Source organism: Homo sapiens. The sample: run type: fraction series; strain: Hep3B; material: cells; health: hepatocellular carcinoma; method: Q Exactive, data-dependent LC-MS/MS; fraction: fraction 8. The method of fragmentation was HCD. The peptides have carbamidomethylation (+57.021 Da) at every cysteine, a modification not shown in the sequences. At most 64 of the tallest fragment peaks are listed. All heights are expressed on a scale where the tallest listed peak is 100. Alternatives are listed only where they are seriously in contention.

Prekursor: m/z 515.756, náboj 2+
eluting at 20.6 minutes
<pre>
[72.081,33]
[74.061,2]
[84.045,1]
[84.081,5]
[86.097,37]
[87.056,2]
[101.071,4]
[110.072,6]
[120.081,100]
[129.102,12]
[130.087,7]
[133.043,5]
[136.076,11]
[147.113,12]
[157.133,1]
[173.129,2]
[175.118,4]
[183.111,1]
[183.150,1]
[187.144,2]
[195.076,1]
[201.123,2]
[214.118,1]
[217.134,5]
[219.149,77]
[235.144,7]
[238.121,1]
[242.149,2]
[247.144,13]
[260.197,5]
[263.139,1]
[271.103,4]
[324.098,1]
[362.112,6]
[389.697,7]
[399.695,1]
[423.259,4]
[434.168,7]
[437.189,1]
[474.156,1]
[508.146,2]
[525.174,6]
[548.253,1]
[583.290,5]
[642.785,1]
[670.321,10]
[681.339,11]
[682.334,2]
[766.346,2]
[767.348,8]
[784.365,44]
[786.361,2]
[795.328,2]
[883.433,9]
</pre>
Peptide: FVNSCYIK (99%)
Mods: only the fixed ones
Molecular formula: C47H71N11O13S
Theoretical neutral mass: 1029.4954 Da
Share of listed intensity explained: 81%
Cleavages seen: 7 of 7
Protein match: Large ribosomal subunit protein mL44 (MRPL44, Q9H9J2)
Position in protein: 92-99
Observed mass: 1029.497 Da
Order not fixed by the main ion series: none
Interpreted peaks:
<pre>
[72.081,33] = V immonium
[74.061,2] = none
[84.045,1] = none
[84.081,5] = K-17 immonium
[86.097,37] = L/I immonium
[87.056,2] = N immonium
[101.071,4] = none
[110.072,6] = none
[120.081,100] = F immonium
[129.102,12] = y1-18
[130.087,7] = y1-17
[133.043,5] = C(cam) immonium
[136.076,11] = Y immonium
[147.113,12] = y1
[157.133,1] = none
[173.129,2] = none
[175.118,4] = none
[183.111,1] = none
[183.150,1] = none
[187.144,2] = none
[195.076,1] = none
[201.123,2] = none
[214.118,1] = int VN
[217.134,5] = none
[219.149,77] = a2
[235.144,7] = none
[238.121,1] = none
[242.149,2] = none
[247.144,13] = b2
[260.197,5] = y2
[263.139,1] = none
[271.103,4] = none
[324.098,1] = int CY
[362.112,6] = int NSC
[389.697,7] = none
[399.695,1] = none
[423.259,4] = y3
[434.168,7] = none
[437.189,1] = none
[474.156,1] = none
[508.146,2] = none
[525.174,6] = int NSCY
[548.253,1] = none
[583.290,5] = y4
[642.785,1] = none
[670.321,10] = y5
[681.339,11] = none
[682.334,2] = none
[766.346,2] = none
[767.348,8] = none
[784.365,44] = y6
[786.361,2] = none
[795.328,2] = none
[883.433,9] = y7
</pre>